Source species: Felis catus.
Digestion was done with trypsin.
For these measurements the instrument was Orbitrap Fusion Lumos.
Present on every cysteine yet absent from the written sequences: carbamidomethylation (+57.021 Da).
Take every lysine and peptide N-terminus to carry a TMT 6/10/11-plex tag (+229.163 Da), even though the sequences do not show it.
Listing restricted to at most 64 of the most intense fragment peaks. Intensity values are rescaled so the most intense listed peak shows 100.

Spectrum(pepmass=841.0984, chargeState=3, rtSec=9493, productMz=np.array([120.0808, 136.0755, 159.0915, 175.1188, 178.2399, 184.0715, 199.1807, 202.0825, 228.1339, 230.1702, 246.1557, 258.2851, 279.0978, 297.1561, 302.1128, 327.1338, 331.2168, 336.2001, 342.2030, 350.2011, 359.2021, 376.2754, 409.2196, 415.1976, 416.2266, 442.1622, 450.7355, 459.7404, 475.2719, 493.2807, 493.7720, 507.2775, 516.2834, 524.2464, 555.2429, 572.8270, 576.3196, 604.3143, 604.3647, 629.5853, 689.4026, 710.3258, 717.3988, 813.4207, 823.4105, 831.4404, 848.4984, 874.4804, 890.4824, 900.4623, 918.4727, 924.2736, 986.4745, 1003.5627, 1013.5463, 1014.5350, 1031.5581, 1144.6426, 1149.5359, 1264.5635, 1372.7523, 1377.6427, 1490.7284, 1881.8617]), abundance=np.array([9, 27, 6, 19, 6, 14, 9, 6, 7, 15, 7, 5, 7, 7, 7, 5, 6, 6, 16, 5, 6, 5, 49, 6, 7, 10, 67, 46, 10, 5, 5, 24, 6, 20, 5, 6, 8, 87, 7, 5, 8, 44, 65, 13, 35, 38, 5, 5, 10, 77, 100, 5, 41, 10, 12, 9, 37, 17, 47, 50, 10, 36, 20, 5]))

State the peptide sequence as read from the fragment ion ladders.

In neutral form, the 3+ precursor at m/z 841.0984 has a mass of 2520.273 Da.

From a start of water plus a proton (19.018), the y ions read from the C-terminal end:
y1 175.1188: +156.1010 = R
y2 246.1557: +71.0369 = A
y3 409.2196: +163.0639 = Y
y4 524.2464: +115.0268 = D
y5 710.3258: +186.0794 = W
y6 823.4105: +113.0847 = L/I
y7 986.4745: +163.0640 = Y
y8 1149.5359: +163.0614 = Y
y9 1264.5635: +115.0276 = D
y10 1377.6427: +113.0792 = L/I
y11 1490.7284: +113.0857 = L/I
Last y ion to MH+: 1030.55 = an unassigned stretch

Stepping through the b ions from the N-terminus, beginning from a proton (1.007):
b1 331.2168: +330.2095 = T with the terminal +229.16
b3 475.2719: +144.0551 = perhaps G + S (order unknown)
b4 604.3143: +129.0424 = E
b5 717.3988: +113.0845 = L/I
b6 831.4404: +114.0416 = N
b7 918.4727: +87.0323 = S
b8 1031.5581: +113.0854 = L/I
b9 1144.6426: +113.0845 = L/I
b11 1372.7523: +228.1097 = perhaps D + L/I, or E + V, or M + P (order unknown)

The steps fix T(144.0551 Da)ELNSLLLDYYLWDYAR, where a mass stands for residues that they leave open. Mass does not tell L from I, so L stands for either.

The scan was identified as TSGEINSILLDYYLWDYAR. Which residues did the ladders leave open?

- SG: calculated 144.053, observed 144.0551
Calculated mass 2520.274 Da; observed 2520.273 Da.

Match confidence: 99%
Ion assignments: 918.4727 b7; 604.3143 b4; 900.4623 b7-H2O; 717.3988 b5; 1264.5635 y9; 409.2196 y3; 1149.5359 y8; 710.3258 y5; 986.4745 y7; 831.4404 b6; 1031.5581 b8; 1377.6427 y10; 823.4105 y6; 136.0755 imm(Y); 1490.7284 y11; 524.2464 y4; 175.1188 y1; 1144.6426 b9; 342.2030 internal LLD; 230.1702 whole tag; 184.0715 internal NS-H2O; 1013.5463 b8-H2O; 1372.7523 b11; 475.2719 b3; 1003.5627 a8; 442.1622 internal DYY; 890.4824 a7; 1014.5350 b8-NH3; 576.3196 a4; 689.4026 a5; 279.0978 internal DY; 302.1128 internal WD; 246.1557 y2; 228.1339 internal IN; 159.0915 imm(W); 331.2168 b1; 202.0825 internal NS; 415.1976 internal LWD; 555.2429 internal LDYY; 327.1338 internal YY